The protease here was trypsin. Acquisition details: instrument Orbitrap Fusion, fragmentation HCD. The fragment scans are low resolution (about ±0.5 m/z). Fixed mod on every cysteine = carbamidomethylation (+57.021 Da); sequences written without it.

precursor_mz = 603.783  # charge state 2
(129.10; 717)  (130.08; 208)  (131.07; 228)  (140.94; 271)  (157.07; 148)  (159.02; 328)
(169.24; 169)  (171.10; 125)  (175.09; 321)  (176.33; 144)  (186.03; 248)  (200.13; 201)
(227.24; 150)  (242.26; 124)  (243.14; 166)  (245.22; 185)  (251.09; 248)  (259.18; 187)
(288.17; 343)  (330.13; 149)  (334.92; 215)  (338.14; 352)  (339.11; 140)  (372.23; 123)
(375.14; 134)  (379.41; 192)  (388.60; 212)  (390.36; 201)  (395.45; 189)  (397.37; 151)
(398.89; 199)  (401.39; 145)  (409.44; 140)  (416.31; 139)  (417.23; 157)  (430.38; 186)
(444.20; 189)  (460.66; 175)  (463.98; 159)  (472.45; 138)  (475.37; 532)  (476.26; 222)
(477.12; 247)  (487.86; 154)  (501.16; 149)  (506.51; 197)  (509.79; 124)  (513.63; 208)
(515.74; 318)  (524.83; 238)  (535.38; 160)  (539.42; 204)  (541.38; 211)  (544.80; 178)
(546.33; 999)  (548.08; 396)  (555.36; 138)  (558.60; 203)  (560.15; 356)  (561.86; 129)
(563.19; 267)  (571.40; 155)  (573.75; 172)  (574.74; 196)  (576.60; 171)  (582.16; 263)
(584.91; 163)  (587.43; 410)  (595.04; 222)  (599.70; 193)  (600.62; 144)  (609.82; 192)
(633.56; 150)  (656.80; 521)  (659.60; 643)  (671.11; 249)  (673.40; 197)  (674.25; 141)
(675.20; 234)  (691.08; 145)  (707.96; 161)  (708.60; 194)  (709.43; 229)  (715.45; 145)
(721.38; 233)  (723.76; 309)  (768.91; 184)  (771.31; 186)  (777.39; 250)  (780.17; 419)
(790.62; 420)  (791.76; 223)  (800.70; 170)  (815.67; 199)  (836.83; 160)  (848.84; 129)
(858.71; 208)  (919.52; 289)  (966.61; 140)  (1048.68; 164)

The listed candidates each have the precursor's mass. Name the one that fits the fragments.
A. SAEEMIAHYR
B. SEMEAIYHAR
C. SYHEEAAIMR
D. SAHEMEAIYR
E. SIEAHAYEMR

Answer: A, SAEEMIAHYR.

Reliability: confident, 99%
Marked peaks: 131.07 = a2; 159.02 = b2; 175.09 = y1; 288.17 = b3; 338.14 = y2; 417.23 = b4; 475.37 = y3; 476.26 = y3 isotope; 546.33 = y4; 548.08 = b5; 560.15 = y9 2+; 595.04 = precursor-H2O 2+; 659.60 = y5; 790.62 = y6; 791.76 = y6 isotope; 919.52 = y7; 1048.68 = y8